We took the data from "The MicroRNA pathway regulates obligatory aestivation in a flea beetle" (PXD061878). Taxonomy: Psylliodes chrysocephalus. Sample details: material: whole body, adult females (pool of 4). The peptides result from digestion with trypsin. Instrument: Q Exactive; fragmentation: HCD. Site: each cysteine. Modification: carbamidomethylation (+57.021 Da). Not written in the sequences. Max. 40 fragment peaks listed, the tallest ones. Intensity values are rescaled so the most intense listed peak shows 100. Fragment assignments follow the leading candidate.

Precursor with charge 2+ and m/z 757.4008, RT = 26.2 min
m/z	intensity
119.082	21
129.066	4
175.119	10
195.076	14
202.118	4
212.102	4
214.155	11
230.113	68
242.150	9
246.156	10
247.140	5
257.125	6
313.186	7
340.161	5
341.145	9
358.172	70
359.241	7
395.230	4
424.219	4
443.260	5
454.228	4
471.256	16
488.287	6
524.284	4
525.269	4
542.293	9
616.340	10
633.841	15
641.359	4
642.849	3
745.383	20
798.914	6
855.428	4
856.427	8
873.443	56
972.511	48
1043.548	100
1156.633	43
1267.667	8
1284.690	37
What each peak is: 175.119 (y1), 246.156 (y2), 359.241 (y3), 488.287 (y4), 616.340 (y5), 745.383 (y6), 873.443 (y7), 972.511 (y8), 1043.548 (y9), 1156.633 (y10), 1284.690 (y11), 642.849 (y11++), 230.113 (b2), 358.172 (b3), 471.256 (b4), 542.293 (b5), 641.359 (b6), 855.428 (y7-H2O), 1267.667 (y11-NH3), 633.841 (y11-H2O++), 212.102 (b2-H2O), 340.161 (b3-H2O), 341.145 (b3-NH3), 454.228 (b4-NH3), 524.284 (b5-H2O), 525.269 (b5-NH3), 202.118 (a2), 443.260 (a4), 214.155 (internal QI-CO), 242.150 (internal QI), 257.125 (internal QQ), 313.186 (internal QIA)
Best hit: TQQIAVQEQEIAR
Match probability: 99%
Modifications: none | Calculated monoisotopic mass: 1512.7896 Da | Mass error: -1.7 ppm | Share of listed intensity explained: 90% | Cleavages seen: 11 of 12 | Precursor neutral mass: 1512.787 Da | Stretches of unproven order: T1-Q2